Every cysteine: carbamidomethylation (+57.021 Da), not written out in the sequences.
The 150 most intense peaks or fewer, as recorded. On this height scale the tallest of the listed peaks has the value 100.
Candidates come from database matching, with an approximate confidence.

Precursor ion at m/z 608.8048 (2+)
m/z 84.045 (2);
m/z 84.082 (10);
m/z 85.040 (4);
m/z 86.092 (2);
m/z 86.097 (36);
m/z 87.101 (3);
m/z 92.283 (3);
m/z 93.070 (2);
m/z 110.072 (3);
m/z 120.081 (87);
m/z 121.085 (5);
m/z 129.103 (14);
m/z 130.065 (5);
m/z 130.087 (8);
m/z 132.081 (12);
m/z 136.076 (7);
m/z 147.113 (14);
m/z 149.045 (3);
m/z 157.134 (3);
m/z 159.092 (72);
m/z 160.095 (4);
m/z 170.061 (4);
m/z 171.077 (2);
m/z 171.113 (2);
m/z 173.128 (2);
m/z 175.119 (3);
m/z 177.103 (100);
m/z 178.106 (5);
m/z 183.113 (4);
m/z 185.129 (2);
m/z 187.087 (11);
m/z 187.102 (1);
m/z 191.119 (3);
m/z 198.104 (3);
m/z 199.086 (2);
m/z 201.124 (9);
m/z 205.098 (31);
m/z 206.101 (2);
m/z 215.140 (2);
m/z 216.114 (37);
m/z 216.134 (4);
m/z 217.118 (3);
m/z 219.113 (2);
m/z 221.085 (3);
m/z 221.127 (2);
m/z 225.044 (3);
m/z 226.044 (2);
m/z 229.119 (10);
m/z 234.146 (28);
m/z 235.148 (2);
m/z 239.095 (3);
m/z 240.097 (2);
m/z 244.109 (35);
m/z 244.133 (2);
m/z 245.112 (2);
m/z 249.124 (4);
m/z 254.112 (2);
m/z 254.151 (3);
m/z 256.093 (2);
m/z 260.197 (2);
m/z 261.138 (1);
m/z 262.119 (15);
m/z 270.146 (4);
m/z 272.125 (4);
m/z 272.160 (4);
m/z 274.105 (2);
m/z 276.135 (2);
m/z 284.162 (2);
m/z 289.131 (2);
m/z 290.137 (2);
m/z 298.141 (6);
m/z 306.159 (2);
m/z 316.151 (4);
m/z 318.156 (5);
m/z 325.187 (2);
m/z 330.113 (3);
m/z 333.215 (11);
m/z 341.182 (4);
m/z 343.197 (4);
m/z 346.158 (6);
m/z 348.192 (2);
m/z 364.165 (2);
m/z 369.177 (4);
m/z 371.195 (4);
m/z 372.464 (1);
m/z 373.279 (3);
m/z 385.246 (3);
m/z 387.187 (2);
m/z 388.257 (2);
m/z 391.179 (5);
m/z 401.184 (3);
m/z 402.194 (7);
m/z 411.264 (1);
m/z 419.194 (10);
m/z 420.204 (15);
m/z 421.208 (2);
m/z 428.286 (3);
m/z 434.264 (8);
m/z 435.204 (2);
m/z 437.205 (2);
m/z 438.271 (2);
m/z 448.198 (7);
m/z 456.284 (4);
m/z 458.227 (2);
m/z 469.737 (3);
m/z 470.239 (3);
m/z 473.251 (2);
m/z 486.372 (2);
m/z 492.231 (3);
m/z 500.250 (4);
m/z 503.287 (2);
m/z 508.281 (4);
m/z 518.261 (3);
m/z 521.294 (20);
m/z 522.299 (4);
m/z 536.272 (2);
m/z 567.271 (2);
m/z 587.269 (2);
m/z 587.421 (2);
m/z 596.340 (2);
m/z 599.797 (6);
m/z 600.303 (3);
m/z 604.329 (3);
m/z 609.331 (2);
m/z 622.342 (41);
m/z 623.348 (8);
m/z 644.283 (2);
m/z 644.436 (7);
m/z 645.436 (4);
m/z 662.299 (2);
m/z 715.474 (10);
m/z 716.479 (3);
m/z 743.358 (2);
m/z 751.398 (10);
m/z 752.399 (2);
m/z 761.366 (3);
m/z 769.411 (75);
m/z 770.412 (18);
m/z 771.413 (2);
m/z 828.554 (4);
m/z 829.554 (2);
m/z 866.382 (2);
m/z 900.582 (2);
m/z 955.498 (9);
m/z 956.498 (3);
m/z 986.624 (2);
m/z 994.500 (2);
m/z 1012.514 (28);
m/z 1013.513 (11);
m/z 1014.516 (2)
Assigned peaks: 177.10: a2; 120.08: F immonium; 769.41: y7; 159.09: W immonium; 622.34: y6; 244.11: b3-H2O; 205.10: b2; 1012.51: y9; 234.15: y2; 521.29: y5; 770.41: y7 13C; 262.12: b3; 420.20: a4; 147.11: y1; 129.10: y1-H2O; 187.09: b2-H2O; 1013.51: y9 13C; 333.22: y3; 751.40: y7-H2O; 84.08: K-NH3 immonium; 955.50: y8; 201.12: int. TV; 130.09: y1-NH3; 434.26: y4; 623.35: y6 13C; 448.20: b4; 599.80: p-H2O^2; 121.09: F immonium 13C; 178.11: a2 13C; 391.18: int. FGW; 160.10: W immonium 13C; 183.11: int. TV-H2O; 249.12: int. FT; 272.13: int. TST-H2O; 216.13: y2-H2O; 522.30: y5 13C; 956.50: y8 13C; 469.74: y8-NH3^2; 470.24: y8-NH3^2 13C; 600.30: p-H2O^2 13C; 604.33: y6-H2O; 1014.52: y9 13C2; 173.13: int. TV-CO; 994.50: y9-H2O; 245.11: b3-H2O 13C; 503.29: y5-H2O; 421.21: a4 13C; 206.10: b2 13C; 771.41: y7 13C2; 437.21: int. FTST; 866.38: b8-H2O; 235.15: y2 13C; 752.40: y7-H2O 13C; 221.13: int. FT-CO; 290.14: int. TST; 435.20: int. WFT
Rank 1: GFGWFTSTVSK
Match confidence: 99%
Not ruled out: none found
Calculated monoisotopic mass: 1215.5924 Da
Precursor mass error: +2.2 ppm
Intensity explained: 68%
Bonds covered: 9 of 10
Precursor neutral mass: 1215.595 Da
Residues whose order the peaks leave open: G1-F2

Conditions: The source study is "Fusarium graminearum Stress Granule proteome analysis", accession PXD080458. Species: Fusarium graminearum. Experimental condition: extract: stress granule-enriched fraction. Protease for the digest: trypsin. Instrument | Q Exactive.